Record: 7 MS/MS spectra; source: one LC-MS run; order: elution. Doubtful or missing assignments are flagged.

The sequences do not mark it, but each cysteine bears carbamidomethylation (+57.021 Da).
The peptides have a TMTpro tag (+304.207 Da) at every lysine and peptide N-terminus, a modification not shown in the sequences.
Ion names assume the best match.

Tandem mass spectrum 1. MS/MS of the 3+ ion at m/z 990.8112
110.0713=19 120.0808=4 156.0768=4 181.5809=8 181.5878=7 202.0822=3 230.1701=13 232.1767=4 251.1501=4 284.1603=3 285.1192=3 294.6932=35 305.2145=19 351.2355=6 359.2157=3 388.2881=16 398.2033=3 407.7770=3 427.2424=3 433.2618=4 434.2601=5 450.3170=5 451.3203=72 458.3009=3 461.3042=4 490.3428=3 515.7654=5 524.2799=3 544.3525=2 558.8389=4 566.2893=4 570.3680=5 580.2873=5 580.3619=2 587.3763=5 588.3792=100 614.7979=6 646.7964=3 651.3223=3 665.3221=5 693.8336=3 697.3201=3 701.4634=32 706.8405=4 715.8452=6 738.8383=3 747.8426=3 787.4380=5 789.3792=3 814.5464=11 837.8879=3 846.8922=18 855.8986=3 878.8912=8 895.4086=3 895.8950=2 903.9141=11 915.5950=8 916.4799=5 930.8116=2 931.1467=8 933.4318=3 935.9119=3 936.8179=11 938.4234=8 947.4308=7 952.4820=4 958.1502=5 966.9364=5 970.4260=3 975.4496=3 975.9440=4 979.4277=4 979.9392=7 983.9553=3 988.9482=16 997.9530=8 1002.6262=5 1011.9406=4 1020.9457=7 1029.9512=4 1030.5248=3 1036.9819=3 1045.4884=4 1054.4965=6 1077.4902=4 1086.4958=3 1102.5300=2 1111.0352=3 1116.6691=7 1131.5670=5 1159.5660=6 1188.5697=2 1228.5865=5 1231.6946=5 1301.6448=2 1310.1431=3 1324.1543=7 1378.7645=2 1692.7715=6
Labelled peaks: 588.38 = y2; 451.32 = y1; 294.69 = y2++; 701.46 = y3; 305.21 = whole tag; 110.07 = imm. H; 814.55 = y4; 878.89 = b12-H3PO4++; 915.60 = y5; 1116.67 = y7; 351.24 = y3++; 1159.57 = b7-CH4SO; 1231.69 = y8; 916.48 = b5-CH4SO; 1002.63 = y6; 958.15 = p-H3PO4+++; 570.37 = y2-H2O; 787.44 = b4-CH4SO; 120.08 = imm. F; 558.84 = y7++; 1029.95 = b15-H3PO4++; 251.15 = int IH; 979.43 = b14-H3PO4++; 1077.49 = b6-NH3; 935.91 = b13-H3PO4++; 646.80 = b8-H3PO4++; 407.78 = y4++; 1030.52 = b6-CH4SO; 1086.50 = b16-H3PO4++; 747.84 = b10-H3PO4++; 458.30 = y5++; 202.08 = int NS; 697.32 = b9-H3PO4++; 1378.76 = y9; 544.35 = b2-CH4SO; 580.36 = a2
Best candidate: M(ox)RNEENES(ph)TTFDNSTLIHK 0.95

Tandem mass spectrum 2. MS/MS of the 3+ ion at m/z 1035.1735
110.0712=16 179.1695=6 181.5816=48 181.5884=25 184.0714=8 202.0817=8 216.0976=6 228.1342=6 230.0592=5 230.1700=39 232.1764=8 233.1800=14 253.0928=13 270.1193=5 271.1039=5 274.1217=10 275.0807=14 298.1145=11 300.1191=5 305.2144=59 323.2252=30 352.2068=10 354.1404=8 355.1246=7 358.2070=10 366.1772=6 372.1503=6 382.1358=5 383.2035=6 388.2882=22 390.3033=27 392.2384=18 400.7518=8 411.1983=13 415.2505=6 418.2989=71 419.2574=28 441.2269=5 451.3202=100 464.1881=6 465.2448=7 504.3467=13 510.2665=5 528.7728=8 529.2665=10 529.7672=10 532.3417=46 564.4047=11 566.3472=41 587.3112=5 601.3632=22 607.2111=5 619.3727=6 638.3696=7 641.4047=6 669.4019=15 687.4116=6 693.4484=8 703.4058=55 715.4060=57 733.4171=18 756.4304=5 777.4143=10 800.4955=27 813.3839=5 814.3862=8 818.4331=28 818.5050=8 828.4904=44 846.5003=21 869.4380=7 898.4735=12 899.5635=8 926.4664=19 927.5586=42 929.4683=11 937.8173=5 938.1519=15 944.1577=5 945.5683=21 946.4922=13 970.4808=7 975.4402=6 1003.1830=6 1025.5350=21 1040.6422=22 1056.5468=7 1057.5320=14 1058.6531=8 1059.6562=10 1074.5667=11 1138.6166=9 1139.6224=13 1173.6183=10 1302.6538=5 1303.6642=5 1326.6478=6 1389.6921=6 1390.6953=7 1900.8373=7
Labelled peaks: 451.32 = y1; 418.30 = b1; 305.21 = whole tag; 715.41 = b4-H3PO4; 703.41 = y3; 532.34 = b2; 828.49 = b5-H3PO4; 927.56 = b6-H3PO4; 566.35 = y2; 818.43 = y4; 390.30 = a1; 601.36 = b3-H3PO4; 1040.64 = b7-H3PO4; 1025.54 = b6; 926.47 = b5; 110.07 = imm. H; 1057.53 = y6-NH3; 275.08 = int CN; 504.35 = a2; 946.49 = y5; 253.09 = int DH; 898.47 = a5; 929.47 = y5-NH3; 529.77 = y6-NH3++ iso1; 1173.62 = y7; 529.27 = y6-NH3++; 352.21 = y3++; 274.12 = int IC; 1138.62 = b7; 184.07 = int NS-H2O; 202.08 = int NS; 528.77 = y6-H2O++; 1056.55 = y6-H2O; 1390.70 = y9 iso1; 216.10 = int NT; 1389.69 = y9; 372.15 = int QQD; 228.13 = int NI; 813.38 = b4; 1303.66 = y8 iso1; 1302.65 = y8; 587.31 = y7++
Best candidate: INS(ph)NIVICNSNTSEVQQDHDK 0.99

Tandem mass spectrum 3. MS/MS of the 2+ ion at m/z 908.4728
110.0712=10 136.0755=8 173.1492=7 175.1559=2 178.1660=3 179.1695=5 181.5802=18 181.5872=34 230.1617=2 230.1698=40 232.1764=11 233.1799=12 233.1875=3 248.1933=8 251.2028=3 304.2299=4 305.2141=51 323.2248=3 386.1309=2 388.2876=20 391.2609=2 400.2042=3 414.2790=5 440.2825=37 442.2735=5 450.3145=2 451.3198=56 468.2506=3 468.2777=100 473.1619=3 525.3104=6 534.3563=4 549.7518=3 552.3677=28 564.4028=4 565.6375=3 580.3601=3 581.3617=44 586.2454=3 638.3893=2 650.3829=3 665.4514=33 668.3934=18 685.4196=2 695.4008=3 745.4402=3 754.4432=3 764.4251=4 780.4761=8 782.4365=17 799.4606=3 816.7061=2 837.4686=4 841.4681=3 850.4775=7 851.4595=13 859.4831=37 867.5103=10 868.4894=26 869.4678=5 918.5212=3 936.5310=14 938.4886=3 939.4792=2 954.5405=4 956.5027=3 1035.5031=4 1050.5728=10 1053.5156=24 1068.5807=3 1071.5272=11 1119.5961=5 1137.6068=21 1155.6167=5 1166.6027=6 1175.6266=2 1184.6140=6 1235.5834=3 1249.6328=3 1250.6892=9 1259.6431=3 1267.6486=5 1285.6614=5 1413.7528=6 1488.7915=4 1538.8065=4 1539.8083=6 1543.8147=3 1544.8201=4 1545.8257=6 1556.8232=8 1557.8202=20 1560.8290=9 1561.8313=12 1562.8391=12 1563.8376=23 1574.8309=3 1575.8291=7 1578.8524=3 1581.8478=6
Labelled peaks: 468.28 = b1; 451.32 = y1; 305.21 = whole tag; 581.36 = b2; 859.48 = p-H3PO4++; 440.28 = a1; 665.45 = y3; 552.37 = y2; 1053.52 = b7-H3PO4; 1137.61 = y8-H3PO4; 668.39 = b3; 782.44 = b4; 936.53 = y6-H3PO4; 851.46 = b5-H3PO4; 867.51 = y5; 1050.57 = y7-H3PO4; 1250.69 = y9-H3PO4; 136.08 = imm. Y; 780.48 = y4; 850.48 = y5-NH3; 1166.60 = b8-H3PO4; 1267.65 = b9-H3PO4; 764.43 = b4-H2O; 534.36 = y2-H2O; 938.49 = b6-H3PO4; 754.44 = a4; 1235.58 = y8; 650.38 = b3-H2O
Best candidate: YISNS(ph)SDLTK 0.60; or YISNSS(ph)DLTK 0.35

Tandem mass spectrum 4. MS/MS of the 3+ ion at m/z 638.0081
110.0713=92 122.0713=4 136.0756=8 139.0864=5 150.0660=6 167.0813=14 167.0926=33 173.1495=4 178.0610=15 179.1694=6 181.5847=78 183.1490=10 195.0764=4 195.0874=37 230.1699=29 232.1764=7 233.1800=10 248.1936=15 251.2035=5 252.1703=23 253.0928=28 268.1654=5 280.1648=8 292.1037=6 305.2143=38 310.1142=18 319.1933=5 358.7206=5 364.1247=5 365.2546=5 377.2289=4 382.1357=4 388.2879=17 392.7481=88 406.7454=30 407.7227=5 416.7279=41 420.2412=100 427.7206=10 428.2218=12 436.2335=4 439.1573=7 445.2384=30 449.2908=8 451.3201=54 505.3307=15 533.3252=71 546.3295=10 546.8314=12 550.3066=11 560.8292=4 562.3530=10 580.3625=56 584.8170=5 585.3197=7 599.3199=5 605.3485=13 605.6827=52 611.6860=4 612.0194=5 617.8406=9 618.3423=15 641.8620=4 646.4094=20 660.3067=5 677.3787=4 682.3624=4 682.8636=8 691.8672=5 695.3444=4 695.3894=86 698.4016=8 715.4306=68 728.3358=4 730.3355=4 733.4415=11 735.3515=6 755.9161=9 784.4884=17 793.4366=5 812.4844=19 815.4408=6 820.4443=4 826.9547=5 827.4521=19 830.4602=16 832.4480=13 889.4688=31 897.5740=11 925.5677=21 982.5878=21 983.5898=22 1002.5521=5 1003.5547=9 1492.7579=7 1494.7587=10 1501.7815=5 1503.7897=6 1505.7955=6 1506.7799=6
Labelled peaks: 420.24 = b1; 110.07 = imm. H; 695.39 = y3; 533.33 = b2; 715.43 = b4-H3PO4; 580.36 = y2; 451.32 = y1; 416.73 = y4++; 305.21 = whole tag; 195.09 = int GH; 167.09 = int GH-CO; 889.47 = y5; 445.24 = y5++; 253.09 = int HD; 983.59 = b7-H3PO4 iso1; 925.57 = b6-H3PO4; 982.59 = b7-H3PO4; 646.41 = b3; 812.48 = b5-H3PO4; 310.11 = int GHD; 505.33 = a2; 832.45 = y4; 605.35 = p-H3PO4+++; 550.31 = y7++; 562.35 = y2-H2O; 617.84 = b9-H3PO4++; 585.32 = y8-H3PO4++ iso1; 439.16 = int GHDE; 407.72 = y4-H2O++; 268.17 = int PIG; 584.82 = y8-H3PO4++; 1002.55 = y6; 364.12 = int HDE-H2O; 382.14 = int HDE; 682.36 = b10-H3PO4++; 677.38 = y3-H2O; 436.23 = y5-H2O++
Best candidate: DIIS(ph)PIGHDEK 0.99

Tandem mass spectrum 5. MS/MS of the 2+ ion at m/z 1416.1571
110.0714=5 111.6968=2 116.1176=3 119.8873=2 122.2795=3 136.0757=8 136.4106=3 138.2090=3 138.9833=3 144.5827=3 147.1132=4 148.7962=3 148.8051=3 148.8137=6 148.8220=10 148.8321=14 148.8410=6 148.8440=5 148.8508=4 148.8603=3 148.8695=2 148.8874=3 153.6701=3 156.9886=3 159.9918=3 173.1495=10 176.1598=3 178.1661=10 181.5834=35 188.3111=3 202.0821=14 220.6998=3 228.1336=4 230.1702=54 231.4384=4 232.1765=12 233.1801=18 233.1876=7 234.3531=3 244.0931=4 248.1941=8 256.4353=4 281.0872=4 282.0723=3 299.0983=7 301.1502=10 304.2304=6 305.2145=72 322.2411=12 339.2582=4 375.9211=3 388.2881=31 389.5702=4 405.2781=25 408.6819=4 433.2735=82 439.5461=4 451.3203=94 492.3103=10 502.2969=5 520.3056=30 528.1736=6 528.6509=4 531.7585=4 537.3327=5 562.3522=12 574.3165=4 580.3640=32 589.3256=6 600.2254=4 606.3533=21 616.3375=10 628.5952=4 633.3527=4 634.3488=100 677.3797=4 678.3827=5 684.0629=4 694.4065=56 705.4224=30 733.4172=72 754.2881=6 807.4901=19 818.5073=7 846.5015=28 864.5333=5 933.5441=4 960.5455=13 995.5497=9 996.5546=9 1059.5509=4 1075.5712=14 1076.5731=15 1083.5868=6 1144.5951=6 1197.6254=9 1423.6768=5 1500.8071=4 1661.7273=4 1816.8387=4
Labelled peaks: 634.35 = b3; 451.32 = y1; 433.27 = b1; 733.42 = b4; 305.21 = whole tag; 694.41 = y3; 580.36 = y2; 520.31 = b2; 705.42 = a4; 846.50 = b5; 405.28 = a1; 606.35 = a3; 807.49 = y4; 1076.57 = b7 iso1; 1075.57 = b7; 202.08 = int SN; 960.55 = b6; 562.35 = y2-H2O; 616.34 = b3-H2O; 492.31 = a2; 301.15 = int SNV; 996.55 = y6 iso1; 995.55 = y6; 136.08 = imm. Y; 818.51 = a5; 1144.60 = b8-H3PO4; 502.30 = b2-H2O; 677.38 = y3-NH3; 244.09 = int NE; 228.13 = int LN
Best candidate: QSNVLNDS(ph)YDDNSGMINEK 0.40; or QSNVLNDSYDDNS(ph)GMINEK 0.30; or QSNVLNDSY(ph)DDNSGMINEK 0.25

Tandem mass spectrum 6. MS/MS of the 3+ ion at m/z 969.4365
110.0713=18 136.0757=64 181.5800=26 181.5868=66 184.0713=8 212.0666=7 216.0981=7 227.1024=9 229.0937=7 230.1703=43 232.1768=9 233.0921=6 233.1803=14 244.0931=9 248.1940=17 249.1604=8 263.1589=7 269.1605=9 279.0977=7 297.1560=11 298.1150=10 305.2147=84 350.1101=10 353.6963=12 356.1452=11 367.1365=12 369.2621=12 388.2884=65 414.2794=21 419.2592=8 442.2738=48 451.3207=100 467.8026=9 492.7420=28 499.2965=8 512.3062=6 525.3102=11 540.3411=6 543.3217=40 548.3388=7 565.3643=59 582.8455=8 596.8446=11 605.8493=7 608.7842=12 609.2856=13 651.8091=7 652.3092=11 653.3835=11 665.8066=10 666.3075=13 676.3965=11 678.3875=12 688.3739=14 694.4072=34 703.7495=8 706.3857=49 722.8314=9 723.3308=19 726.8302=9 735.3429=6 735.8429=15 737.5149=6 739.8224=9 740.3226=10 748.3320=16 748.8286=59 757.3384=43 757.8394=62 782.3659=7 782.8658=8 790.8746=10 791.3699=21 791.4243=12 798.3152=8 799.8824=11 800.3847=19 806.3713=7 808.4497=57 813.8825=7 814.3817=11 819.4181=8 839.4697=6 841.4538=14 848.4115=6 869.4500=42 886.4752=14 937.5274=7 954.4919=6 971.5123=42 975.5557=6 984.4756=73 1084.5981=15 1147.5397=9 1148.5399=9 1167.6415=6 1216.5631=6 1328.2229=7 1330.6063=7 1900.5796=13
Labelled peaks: 451.32 = y1; 305.21 = whole tag; 984.48 = b5; 136.08 = imm. Y; 565.36 = y2; 808.45 = y4; 706.39 = b3; 442.27 = b1; 971.51 = y5; 869.45 = b4; 543.32 = b2; 694.41 = y3; 492.74 = b5++; 414.28 = a1; 110.07 = imm. H; 1084.60 = y6; 688.37 = b3-H2O; 841.45 = a4; 609.29 = b7-H3PO4++ iso1; 666.31 = b8-H3PO4++ iso1; 678.39 = a3; 353.70 = b3++; 608.78 = b7-H3PO4++; 791.42 = y4-NH3; 525.31 = b2-H2O; 676.40 = y3-H2O; 665.81 = b8-H3PO4++; 244.09 = int NE; 1148.54 = b6 iso1; 1147.54 = b6; 722.83 = b9-H3PO4++; 263.16 = b2-H2O++; 548.34 = y2-NH3; 1330.61 = b8-H3PO4; 229.09 = int NN; 279.10 = int YD; 216.10 = int NE-CO; 954.49 = y5-NH3; 1216.56 = b7-H3PO4
Best candidate: HTYYDYS(ph)NNS(ph)LLYNENK 0.99

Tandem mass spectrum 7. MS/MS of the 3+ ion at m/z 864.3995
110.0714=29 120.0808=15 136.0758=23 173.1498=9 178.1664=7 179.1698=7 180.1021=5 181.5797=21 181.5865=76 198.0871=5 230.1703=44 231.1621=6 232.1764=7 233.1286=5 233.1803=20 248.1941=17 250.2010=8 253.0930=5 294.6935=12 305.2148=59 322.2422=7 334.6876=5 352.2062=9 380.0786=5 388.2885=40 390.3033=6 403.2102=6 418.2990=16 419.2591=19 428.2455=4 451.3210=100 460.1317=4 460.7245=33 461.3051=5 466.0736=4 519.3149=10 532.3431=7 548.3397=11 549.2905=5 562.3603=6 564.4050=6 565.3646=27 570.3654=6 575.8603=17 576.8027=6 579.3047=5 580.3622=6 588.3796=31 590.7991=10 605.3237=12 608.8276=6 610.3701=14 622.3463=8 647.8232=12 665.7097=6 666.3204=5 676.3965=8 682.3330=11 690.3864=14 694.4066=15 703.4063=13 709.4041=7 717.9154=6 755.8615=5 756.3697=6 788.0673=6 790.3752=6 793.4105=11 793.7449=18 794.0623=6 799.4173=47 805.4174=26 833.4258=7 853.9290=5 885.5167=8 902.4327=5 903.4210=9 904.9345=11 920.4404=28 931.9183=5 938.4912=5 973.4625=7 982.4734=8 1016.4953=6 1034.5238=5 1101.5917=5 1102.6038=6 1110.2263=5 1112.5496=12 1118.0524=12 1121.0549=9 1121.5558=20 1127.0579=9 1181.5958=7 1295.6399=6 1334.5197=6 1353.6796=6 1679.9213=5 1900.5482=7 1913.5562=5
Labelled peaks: 451.32 = y1; 305.21 = whole tag; 460.72 = b5++; 588.38 = y2; 110.07 = imm. H; 920.44 = b5; 805.42 = b4; 120.08 = imm. F; 690.39 = b3; 703.41 = y3; 647.82 = b8++; 294.69 = y2++; 1112.55 = y6-H2O; 682.33 = b9-H3PO4++; 590.80 = b7++; 352.21 = y3++; 903.42 = b5-NH3; 885.52 = y5-H3PO4; 756.37 = b10-H3PO4++ iso1; 1016.50 = b6-NH3; 570.37 = y2-H2O; 231.16 = b1++; 403.21 = b4++; 902.43 = b5-H2O; 755.86 = b10-H3PO4++; 460.13 = int NDDD
Best candidate: RNDDDIFNS(ph)FS(ph)IDHK 0.99

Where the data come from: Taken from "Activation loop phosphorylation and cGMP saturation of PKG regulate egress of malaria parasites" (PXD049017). Sampled organism(s): Plasmodium falciparum 3D7. Conditions of this sample: strain: 3D7; material: schizonts; treatment: compound 2 for 2 h then washout for 15 min; extract: phosphopeptides (SMOAC TiO2 and Fe-NTA), high pH reversed-phase fraction; tmt mix: PKG-GFP control, pkg T695A and pkg T695E lines (rapamycin treated), 3 biological x 2 technical replicates; fraction: 4. The protease here was trypsin. For these measurements the instrument was Orbitrap Eclipse and fragmentation was done by HCD.